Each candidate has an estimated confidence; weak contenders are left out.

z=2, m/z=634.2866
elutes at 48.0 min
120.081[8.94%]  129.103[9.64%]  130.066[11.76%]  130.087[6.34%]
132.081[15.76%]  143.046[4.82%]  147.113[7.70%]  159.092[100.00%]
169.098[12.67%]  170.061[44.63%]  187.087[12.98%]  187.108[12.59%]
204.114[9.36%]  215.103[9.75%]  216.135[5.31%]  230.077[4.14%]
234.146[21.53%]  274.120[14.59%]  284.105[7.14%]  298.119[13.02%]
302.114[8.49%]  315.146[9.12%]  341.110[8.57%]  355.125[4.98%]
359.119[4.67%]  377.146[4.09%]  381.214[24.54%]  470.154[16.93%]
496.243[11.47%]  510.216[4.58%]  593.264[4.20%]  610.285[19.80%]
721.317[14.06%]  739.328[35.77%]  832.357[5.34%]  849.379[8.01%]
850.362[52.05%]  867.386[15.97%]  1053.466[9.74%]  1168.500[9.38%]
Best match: VDWQENDFSK - 0.99
Modified residues: none
Precursor mass error: +5.5 ppm
Intensity explained: 73%
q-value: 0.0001
Stretches of unproven order: none
Peak assignments: immonium F = 120.08, y(1)-H2O = 129.10, y(1)-NH3 = 130.09, y(1) = 147.11, immonium W = 159.09, a(2) = 187.11, b(2) = 215.10, y(2)-H2O = 216.14, int. ND = 230.08, y(2) = 234.15, int. DW-CO = 274.12, int. DW = 302.11, int. WQ = 315.15, int. END-H2O = 341.11, int. END = 359.12, int. NDF = 377.15, y(3) = 381.21, y(4) = 496.24, y(5)-NH3 = 593.26, y(5) = 610.29, y(6)-H2O = 721.32, y(6) = 739.33, y(7)-H2O = 849.38, y(7)-NH3 = 850.36, y(7) = 867.39, y(8) = 1053.47, y(9) = 1168.50

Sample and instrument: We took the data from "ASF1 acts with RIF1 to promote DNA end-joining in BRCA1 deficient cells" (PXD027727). The sample comes from Homo sapiens. Conditions of this sample: strain: HEK293T; material: cells; genotype: SFB tag knock-in at endogenous RIF1 N-terminus; treatment: bait: SFB-RIF1; extract: soluble fraction, tandem affinity purification. Proteolysis was carried out with trypsin. Instrument: Q Exactive HF, HCD.